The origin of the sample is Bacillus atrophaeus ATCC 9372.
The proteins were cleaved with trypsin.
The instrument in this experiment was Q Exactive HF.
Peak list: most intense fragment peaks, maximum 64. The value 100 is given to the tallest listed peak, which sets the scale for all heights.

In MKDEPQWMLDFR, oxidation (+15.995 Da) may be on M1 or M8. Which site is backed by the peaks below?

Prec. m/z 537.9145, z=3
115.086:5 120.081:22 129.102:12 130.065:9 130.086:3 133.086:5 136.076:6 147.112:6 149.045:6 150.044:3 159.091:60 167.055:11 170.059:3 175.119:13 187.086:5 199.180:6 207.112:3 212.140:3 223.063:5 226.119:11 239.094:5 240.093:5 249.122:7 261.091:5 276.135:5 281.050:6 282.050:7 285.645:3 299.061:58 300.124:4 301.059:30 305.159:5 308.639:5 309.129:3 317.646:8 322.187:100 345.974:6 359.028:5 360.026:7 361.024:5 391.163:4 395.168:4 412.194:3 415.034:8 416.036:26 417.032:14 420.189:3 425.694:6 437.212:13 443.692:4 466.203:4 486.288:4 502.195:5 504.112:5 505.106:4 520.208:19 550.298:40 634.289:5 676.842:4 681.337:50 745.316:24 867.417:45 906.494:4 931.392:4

The peptide is M(ox)KDEPQWMLDFR; the site is M1. Compatible with y5 at 681.337, b6 at 745.316 and y6 at 867.417: M1. Not compatible: M8.

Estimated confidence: 0.99
Fragment matches: 120.08 (imm F) | 159.09 (imm W) | 175.12 (y1) | 212.14 (b2-CH4SO) | 226.12 (internal PQ) | 276.14 (b2) | 300.12 (b5-H2O(2+)) | 305.16 (y2-NH3) | 309.13 (b5(2+)) | 322.19 (y2) | 391.16 (b3) | 412.19 (internal PQW) | 420.19 (y3-NH3) | 425.69 (y6-NH3(2+)) | 437.21 (y3) | 466.20 (b7(2+)) | 502.20 (b4-H2O) | 520.21 (b4) | 550.30 (y4) | 681.34 (y5) | 745.32 (b6) | 867.42 (y6) | 931.39 (b7)